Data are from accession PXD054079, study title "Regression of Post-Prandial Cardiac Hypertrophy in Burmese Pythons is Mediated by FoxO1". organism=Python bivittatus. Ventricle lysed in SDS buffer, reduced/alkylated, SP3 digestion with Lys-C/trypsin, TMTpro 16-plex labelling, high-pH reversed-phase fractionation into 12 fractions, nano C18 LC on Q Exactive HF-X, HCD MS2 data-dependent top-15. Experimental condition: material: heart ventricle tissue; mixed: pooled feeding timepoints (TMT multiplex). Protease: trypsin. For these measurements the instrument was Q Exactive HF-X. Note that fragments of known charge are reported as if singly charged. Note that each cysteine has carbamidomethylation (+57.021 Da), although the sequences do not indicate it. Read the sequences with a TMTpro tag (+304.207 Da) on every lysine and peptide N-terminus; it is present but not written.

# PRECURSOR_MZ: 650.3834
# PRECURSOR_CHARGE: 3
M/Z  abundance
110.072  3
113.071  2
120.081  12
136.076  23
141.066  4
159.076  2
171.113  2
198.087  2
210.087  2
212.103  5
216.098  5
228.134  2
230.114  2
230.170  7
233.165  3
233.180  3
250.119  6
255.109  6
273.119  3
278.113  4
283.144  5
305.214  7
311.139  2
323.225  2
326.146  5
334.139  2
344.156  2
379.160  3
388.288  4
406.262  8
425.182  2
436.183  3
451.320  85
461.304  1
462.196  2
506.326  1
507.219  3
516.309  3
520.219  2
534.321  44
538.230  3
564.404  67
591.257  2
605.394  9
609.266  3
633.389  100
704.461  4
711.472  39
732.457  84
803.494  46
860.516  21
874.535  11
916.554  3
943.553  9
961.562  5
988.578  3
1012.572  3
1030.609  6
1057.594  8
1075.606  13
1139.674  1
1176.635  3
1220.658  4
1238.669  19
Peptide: TQVVAGTNYFIK
Estimated probability: 99%
PTMs: only the fixed ones
Chemical formula: C78[13C]14H147N17[15N]4O24
Precursor mass error: +0.2 ppm
Intensity explained: 91%
Bond coverage: 11 of 11
Source protein: Cystatin-B-like (LOC103061292, A0A9F2WHA7)
Location: 106-117
Species: Python bivittatus
Stretches of unproven order: none
Assignments:
- immonium F, 120.081
- immonium Y, 136.076
- int. GT-H2O, 141.066
- int. GT, 159.076
- int. VA, 171.113
- int. TN-H2O, 198.087
- int. AGT-H2O, 212.103
- int. TN, 216.098
- int. QV, 228.134
- int. AGT, 230.114
- int. NY-CO, 250.119
- int. GTN-H2O, 255.109
- int. GTN, 273.119
- int. NY, 278.113
- int. YF-CO, 283.144
- whole tag, 305.214
- int. YF, 311.139
- int. AGTN, 344.156
- int. TNY, 379.160
- b1, 406.262
- int. NYF, 425.182
- int. GTNY, 436.183
- y1, 451.320
- a2, 506.326
- b2-H2O, 516.309
- b2, 534.321
- y2, 564.404
- a3, 605.394
- b3, 633.389
- a4, 704.461
- y3, 711.472
- b4, 732.457
- b5, 803.494
- b6, 860.516
- y4, 874.535
- b7-H2O, 943.553
- b7, 961.562
- y5, 988.578
- b8-H2O, 1057.594
- b8, 1075.606
- b9-H2O, 1220.658
- b9, 1238.669